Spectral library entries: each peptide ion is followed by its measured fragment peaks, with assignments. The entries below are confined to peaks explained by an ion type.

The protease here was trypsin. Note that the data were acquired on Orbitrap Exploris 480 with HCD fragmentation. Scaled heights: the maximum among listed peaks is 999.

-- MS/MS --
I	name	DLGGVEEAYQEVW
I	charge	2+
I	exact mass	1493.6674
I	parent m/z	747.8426
102.055 (rel. 198) "imm. E", 136.076 (rel. 193) "imm. Y", 159.092 (rel. 221) "imm. W", 201.124 (rel. 349) "a2", 205.098 (rel. 999) "y1"
229.118 (rel. 187) "b2", 304.168 (rel. 186) "y2", 343.162 (rel. 210) "b4", 442.227 (rel. 150) "b5", 753.351 (rel. 120) "b8-H2O"
771.357 (rel. 441) "b8", 934.411 (rel. 149) "b9", 1191.528 (rel. 289) "b11"
Probability correct: 99%